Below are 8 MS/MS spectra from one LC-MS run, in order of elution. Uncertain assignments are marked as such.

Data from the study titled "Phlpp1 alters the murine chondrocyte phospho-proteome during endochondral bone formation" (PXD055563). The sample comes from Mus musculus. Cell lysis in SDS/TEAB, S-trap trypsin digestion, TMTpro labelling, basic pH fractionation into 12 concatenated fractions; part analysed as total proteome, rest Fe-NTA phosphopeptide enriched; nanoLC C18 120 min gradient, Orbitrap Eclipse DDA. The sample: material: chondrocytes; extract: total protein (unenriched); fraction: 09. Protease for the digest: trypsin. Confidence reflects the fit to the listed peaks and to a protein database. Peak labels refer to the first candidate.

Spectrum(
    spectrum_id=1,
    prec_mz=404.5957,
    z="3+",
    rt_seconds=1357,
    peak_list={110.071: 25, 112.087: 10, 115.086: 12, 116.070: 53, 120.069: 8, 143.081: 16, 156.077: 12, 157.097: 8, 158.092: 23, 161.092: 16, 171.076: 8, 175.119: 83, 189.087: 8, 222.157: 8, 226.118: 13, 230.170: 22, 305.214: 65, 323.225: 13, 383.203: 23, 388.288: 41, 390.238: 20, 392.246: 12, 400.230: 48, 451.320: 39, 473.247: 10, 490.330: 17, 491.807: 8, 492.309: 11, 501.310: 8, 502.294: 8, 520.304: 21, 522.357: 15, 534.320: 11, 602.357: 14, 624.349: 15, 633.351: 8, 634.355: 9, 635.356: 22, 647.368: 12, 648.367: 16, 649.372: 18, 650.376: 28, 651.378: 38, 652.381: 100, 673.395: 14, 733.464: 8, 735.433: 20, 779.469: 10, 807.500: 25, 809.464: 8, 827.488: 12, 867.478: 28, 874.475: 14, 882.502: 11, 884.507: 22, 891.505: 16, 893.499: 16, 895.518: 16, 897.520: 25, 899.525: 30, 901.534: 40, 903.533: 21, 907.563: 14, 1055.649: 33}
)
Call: none found

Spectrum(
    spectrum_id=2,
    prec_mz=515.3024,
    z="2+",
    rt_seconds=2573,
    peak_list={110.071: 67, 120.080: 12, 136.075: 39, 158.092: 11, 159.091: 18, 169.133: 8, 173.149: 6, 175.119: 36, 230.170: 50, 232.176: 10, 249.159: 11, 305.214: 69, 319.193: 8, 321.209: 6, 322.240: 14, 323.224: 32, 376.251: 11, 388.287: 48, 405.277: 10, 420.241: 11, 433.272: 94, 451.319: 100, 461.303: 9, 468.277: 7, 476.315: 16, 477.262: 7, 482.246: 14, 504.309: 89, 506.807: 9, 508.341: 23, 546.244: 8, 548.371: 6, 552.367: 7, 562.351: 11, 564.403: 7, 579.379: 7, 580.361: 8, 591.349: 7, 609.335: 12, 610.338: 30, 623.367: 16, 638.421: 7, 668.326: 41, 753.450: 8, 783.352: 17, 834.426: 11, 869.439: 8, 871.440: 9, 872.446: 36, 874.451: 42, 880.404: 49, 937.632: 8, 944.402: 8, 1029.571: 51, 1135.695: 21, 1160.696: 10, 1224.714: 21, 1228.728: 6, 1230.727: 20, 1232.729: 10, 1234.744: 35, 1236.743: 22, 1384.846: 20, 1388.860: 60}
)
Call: unknown

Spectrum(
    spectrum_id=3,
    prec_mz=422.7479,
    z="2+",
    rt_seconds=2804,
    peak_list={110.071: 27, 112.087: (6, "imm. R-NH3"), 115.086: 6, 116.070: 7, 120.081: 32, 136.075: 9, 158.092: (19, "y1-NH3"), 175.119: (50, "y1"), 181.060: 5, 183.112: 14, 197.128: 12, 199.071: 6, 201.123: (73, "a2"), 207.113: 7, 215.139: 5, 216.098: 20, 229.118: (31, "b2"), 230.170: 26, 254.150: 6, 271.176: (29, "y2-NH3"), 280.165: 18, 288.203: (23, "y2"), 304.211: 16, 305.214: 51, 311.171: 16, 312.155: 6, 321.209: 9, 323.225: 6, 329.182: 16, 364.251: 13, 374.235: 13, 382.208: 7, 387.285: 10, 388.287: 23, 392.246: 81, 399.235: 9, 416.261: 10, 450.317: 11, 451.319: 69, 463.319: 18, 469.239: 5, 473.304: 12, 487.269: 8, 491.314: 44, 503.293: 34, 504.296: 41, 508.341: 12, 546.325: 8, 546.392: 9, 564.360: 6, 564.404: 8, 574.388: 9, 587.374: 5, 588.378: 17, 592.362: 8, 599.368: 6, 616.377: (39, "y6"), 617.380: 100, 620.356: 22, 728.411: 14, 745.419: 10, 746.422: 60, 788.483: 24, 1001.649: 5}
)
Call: (+42.01)-SVASAVLR
Confidence in the match: very low
Alternatives: none close

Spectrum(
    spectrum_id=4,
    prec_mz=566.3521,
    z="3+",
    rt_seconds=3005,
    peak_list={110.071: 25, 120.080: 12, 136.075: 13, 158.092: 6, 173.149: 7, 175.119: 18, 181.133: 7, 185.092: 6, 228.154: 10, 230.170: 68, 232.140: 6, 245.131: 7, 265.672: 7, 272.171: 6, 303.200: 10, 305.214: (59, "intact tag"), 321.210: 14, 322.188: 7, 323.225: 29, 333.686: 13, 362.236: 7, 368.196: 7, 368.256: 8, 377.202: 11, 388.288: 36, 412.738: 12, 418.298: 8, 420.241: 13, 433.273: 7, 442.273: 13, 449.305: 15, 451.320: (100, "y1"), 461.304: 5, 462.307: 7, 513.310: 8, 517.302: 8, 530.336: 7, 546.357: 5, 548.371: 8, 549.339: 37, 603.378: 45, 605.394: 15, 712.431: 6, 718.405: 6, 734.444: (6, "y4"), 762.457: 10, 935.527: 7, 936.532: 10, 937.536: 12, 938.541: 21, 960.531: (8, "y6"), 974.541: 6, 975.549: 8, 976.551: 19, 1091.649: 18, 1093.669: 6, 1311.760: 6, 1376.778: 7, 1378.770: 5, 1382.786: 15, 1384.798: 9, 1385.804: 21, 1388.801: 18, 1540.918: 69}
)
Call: (+304.21)-K(+304.21)PEPDAK(+304.21)
Confidence in the match: very low
Alternatives: (+304.21)-IMNGIK(+304.21)ISGR - very low
More than one peptide fits the precursor and some of the fragments.

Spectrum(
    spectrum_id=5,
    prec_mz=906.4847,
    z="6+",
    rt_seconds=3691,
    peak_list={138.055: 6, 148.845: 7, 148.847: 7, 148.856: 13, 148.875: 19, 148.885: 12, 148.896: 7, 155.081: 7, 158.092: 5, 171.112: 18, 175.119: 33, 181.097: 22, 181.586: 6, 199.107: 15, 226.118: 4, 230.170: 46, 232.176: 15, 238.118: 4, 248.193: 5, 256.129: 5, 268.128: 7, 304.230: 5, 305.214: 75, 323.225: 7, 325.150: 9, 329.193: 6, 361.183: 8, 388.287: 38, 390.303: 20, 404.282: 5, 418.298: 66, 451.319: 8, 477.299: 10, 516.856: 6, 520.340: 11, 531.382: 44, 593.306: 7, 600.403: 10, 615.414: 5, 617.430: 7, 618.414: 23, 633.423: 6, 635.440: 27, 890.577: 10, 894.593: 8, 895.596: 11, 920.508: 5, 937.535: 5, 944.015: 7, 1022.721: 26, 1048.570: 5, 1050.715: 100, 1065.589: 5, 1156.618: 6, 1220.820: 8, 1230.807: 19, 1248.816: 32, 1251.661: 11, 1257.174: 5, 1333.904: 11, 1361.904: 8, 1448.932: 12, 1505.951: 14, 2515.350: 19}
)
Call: unassigned

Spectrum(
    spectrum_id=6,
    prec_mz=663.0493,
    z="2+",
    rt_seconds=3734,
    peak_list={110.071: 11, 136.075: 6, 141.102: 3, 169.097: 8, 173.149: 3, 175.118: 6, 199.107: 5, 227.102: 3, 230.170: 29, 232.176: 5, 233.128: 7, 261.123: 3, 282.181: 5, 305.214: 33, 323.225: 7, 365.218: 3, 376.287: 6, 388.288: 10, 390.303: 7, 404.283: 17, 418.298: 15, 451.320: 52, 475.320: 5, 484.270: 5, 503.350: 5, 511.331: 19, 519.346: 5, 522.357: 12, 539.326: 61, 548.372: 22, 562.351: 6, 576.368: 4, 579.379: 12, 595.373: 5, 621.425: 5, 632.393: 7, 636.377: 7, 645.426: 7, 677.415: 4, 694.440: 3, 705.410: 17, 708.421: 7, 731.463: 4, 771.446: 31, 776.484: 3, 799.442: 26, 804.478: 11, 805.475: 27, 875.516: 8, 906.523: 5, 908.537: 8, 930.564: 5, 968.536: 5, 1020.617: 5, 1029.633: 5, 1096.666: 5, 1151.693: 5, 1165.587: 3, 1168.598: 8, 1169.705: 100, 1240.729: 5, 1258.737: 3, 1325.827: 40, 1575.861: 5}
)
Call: unknown
Some peaks fit a peptide that may have been co-isolated: (+304.21)-VVEVGSK(+304.21) (2+), giving y1 451.32, b2 503.35, y3 595.37, b3 632.39, y4 694.44, b4 731.46, b6 875.52

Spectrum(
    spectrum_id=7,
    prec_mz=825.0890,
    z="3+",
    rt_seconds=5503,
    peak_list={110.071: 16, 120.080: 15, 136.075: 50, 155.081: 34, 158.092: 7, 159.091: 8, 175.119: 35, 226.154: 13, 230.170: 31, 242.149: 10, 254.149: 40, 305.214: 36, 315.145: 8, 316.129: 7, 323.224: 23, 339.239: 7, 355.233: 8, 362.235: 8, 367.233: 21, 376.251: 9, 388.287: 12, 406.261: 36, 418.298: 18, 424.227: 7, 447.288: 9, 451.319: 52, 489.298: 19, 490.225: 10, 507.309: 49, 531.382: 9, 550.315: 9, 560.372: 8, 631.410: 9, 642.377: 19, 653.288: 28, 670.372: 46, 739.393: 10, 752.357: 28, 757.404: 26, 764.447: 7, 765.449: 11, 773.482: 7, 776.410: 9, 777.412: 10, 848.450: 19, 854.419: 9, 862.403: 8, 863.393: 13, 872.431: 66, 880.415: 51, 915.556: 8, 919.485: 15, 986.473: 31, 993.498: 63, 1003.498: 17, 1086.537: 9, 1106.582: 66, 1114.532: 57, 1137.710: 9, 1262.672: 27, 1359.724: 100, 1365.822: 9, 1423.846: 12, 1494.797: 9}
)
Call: no reliable match

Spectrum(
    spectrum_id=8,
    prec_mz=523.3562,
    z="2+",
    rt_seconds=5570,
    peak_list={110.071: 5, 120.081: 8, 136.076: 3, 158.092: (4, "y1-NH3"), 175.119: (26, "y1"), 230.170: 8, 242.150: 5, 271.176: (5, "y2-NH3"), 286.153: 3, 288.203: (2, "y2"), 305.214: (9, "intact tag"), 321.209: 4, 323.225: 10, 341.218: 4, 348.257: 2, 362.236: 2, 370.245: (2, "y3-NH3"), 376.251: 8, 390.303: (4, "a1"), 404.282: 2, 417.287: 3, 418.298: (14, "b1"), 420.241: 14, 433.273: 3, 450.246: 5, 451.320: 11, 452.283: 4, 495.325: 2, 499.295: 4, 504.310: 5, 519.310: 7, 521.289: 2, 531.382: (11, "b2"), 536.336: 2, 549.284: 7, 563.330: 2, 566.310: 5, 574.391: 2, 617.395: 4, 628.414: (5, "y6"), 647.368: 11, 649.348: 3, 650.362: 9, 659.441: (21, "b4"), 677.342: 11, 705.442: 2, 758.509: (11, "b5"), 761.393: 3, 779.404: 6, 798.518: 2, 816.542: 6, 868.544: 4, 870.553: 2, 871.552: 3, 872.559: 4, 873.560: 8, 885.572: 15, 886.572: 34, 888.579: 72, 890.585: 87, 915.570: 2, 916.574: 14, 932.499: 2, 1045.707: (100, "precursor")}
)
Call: (+304.21)-ILGAVLR
Confidence in the match: very low
Alternatives: (+304.21)-LLGAVLR - very low
The I/L forms fit the peaks equally well.
Probably mixed in: (+304.21)-DEQLESLFQR (3+), giving y3 450.25, b2 549.28, y4 563.33, y5 650.36, b3 677.34, y6 779.40